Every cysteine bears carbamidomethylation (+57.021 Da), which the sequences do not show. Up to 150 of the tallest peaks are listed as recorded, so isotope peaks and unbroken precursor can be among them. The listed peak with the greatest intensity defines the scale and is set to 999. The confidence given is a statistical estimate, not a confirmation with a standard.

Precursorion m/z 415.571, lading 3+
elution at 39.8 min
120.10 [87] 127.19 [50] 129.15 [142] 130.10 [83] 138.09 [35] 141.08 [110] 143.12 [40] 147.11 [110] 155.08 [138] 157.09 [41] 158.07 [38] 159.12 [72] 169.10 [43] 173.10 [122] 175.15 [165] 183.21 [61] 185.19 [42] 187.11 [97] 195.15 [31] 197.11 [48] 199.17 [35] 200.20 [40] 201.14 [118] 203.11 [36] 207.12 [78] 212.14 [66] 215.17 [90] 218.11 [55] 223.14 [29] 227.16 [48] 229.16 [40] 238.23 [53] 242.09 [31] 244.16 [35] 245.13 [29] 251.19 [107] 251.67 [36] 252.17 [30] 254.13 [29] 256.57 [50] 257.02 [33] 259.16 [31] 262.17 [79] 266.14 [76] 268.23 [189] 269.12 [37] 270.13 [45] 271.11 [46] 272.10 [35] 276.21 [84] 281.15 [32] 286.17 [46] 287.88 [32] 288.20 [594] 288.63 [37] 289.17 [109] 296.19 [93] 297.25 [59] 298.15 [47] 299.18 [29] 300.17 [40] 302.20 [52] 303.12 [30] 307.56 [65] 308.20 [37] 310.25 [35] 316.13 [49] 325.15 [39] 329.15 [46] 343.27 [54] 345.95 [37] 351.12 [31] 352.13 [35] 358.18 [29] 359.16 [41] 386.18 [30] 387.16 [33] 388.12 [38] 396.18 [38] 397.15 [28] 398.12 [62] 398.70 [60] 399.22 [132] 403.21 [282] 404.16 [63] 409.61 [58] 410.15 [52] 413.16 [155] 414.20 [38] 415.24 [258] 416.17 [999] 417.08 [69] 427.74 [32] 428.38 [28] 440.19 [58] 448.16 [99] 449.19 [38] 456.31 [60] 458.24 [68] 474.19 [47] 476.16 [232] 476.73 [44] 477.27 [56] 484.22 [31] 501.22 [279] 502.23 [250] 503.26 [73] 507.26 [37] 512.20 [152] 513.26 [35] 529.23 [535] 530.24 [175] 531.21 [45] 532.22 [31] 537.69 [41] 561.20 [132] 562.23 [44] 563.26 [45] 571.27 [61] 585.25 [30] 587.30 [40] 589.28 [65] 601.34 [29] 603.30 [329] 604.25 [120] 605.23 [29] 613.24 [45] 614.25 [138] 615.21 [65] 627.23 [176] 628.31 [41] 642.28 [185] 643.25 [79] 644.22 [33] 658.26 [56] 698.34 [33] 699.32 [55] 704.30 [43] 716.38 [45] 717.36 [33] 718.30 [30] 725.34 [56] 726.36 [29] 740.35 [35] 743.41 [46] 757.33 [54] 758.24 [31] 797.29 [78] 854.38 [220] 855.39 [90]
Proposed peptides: {"SRDGLLTVN[Deamidated]LR": 0.99}
Mods: deamidation on N9; Formula: C52H93N17O18; Theoretical neutral mass: 1243.6884 Da; Matched intensity: 28%; Backbone bonds with an ion: 8 of 10; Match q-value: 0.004; Residues whose order the peaks leave open: S1-R2, G4-L5
Ion assignments:
175.15: y1
244.16: b2
288.20: y2
302.20: y5^2
359.16: b3
398.12: b4-18
403.21: y3
404.16: y3 isotope
501.22: y9^2
502.23: y4
503.26: y4 isotope
529.23: b5
530.24: b5 isotope
603.30: y5
604.25: y5 isotope
642.28: b6
643.25: b6 isotope
716.38: y6
725.34: b7-18
743.41: b7

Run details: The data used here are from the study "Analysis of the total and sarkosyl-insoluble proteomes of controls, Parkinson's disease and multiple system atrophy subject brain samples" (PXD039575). The sample under study is from Homo sapiens. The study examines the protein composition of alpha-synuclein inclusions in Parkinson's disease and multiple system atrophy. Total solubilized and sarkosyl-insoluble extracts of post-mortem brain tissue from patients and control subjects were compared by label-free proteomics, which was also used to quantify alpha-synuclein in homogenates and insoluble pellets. Recorded for this sample: material: post-mortem brain tissue. Protease for the digest: trypsin. Spectra from Orbitrap Fusion Lumos, fragmentation method HCD. Expect fragment mass errors of up to 0.5 m/z.